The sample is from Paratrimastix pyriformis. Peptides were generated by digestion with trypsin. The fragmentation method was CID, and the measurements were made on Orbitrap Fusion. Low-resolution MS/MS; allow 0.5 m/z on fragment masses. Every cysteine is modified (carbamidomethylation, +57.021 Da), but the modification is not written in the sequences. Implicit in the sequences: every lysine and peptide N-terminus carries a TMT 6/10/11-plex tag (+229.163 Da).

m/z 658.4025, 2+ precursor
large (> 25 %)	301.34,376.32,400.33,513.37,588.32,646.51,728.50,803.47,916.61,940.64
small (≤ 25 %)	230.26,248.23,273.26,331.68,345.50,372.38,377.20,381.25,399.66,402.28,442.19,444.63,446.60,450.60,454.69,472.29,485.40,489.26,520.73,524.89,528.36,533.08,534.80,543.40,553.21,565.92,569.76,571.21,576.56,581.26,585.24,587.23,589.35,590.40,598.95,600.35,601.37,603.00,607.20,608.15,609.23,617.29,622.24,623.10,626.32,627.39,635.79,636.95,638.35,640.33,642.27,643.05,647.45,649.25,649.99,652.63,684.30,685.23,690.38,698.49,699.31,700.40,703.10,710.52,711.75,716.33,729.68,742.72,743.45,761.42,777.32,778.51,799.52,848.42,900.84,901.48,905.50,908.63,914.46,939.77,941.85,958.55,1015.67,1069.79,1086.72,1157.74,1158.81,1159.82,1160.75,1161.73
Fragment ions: y1 = 376.32, y3 = 588.32, y4 = 716.33, y5 = 803.47, y5^2 = 402.28, y6 = 916.61, y7 = 1015.67, b1 = 301.34, b2 = 400.33, b3 = 513.37, b4 = 600.35, b5 = 728.50, b7 = 940.64, y4-H2O = 698.49, b5-H2O = 710.52, a1 = 273.26, a2 = 372.38, a3 = 485.40, prec-H2O^2 = 649.25, y1 isotope = 377.20, y3 isotope = 589.35, b4 isotope = 601.37, b5 isotope = 729.68
Possible identities:
* AVISQPDK [0.99]
Mods: only the fixed ones | Calculated mass: 1314.7913 Da | Mass error: -0.6 ppm | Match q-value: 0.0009 | Measured neutral mass: 1314.790 Da | Order not fixed by the main ion series: P6-D7